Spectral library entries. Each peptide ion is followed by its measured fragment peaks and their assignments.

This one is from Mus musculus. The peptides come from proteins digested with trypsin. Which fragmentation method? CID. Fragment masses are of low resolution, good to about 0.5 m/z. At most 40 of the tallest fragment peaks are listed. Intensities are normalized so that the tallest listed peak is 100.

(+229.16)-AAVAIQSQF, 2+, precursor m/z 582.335
mass_to_charge 216.2 | h 12
mass_to_charge 294.2 | h 8 | ann y2
mass_to_charge 328.2 | h 26
mass_to_charge 344.2 | h 13 | ann a2
mass_to_charge 364.1 | h 6 | ann y3-NH3
mass_to_charge 376.2 | h 7
mass_to_charge 381.1 | h 24 | ann y3
mass_to_charge 392.2 | h 40
mass_to_charge 426.8 | h 15
mass_to_charge 435.8 | h 38
mass_to_charge 444.3 | h 6
mass_to_charge 461.5 | h 11
mass_to_charge 471.2 | h 16 | ann b3
mass_to_charge 490.8 | h 61
mass_to_charge 499.8 | h 99
mass_to_charge 509.1 | h 25 | ann y4
mass_to_charge 531.8 | h 9
mass_to_charge 532.8 | h 8
mass_to_charge 539.8 | h 16
mass_to_charge 542.3 | h 22 | ann b4
mass_to_charge 547.1 | h 8
mass_to_charge 556.0 | h 7
mass_to_charge 560.1 | h 25
mass_to_charge 561.5 | h 18
mass_to_charge 564.7 | h 23
mass_to_charge 565.7 | h 6
mass_to_charge 566.4 | h 6
mass_to_charge 567.6 | h 43
mass_to_charge 570.0 | h 11
mass_to_charge 571.0 | h 6
mass_to_charge 573.3 | h 100 | ann precursor-H2O^2
mass_to_charge 574.6 | h 7
mass_to_charge 576.1 | h 14
mass_to_charge 622.2 | h 8 | ann y5
mass_to_charge 655.3 | h 55 | ann b5
mass_to_charge 656.5 | h 6 | ann b5 iso1
mass_to_charge 693.2 | h 14 | ann y6
mass_to_charge 703.1 | h 15
mass_to_charge 783.3 | h 58 | ann b6
mass_to_charge 870.4 | h 15 | ann b7
Confidence: 99%

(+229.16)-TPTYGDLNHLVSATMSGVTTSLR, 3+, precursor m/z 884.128
mass_to_charge 577.3 | h 10 | ann y5
mass_to_charge 601.0 | h 14
mass_to_charge 614.6 | h 31
mass_to_charge 615.3 | h 35 | ann b9^2
mass_to_charge 657.5 | h 11
mass_to_charge 671.6 | h 87 | ann b10^2
mass_to_charge 712.3 | h 10
mass_to_charge 721.1 | h 100 | ann b11^2
mass_to_charge 733.3 | h 16 | ann y7
mass_to_charge 755.5 | h 12 | ann b12-H2O^2
mass_to_charge 764.6 | h 26 | ann b12^2
mass_to_charge 780.5 | h 9 | ann y15^2
mass_to_charge 791.1 | h 41
mass_to_charge 800.0 | h 18 | ann b13^2
mass_to_charge 820.3 | h 19 | ann y8
mass_to_charge 821.4 | h 10 | ann y8 iso1
mass_to_charge 841.5 | h 31 | ann b14-H2O^2
mass_to_charge 849.5 | h 12
mass_to_charge 851.0 | h 15
mass_to_charge 854.6 | h 10
mass_to_charge 864.3 | h 16 | ann b6
mass_to_charge 872.2 | h 9
mass_to_charge 872.9 | h 17
mass_to_charge 878.3 | h 11 | ann precursor-H2O^3
mass_to_charge 907.4 | h 15
mass_to_charge 951.1 | h 36
mass_to_charge 952.3 | h 9
mass_to_charge 959.8 | h 20 | ann b16^2
mass_to_charge 979.5 | h 10
mass_to_charge 1038.3 | h 10
mass_to_charge 1052.4 | h 18 | ann y10
mass_to_charge 1053.3 | h 14 | ann y10 iso1
mass_to_charge 1091.4 | h 19 | ann b8
mass_to_charge 1092.4 | h 13 | ann b8 iso1
mass_to_charge 1123.5 | h 10 | ann y11
mass_to_charge 1210.5 | h 39 | ann y12
mass_to_charge 1211.4 | h 33 | ann y12 iso1
mass_to_charge 1212.5 | h 9
mass_to_charge 1309.6 | h 36 | ann y13
mass_to_charge 1310.6 | h 20 | ann y13 iso1
Confidence: 99%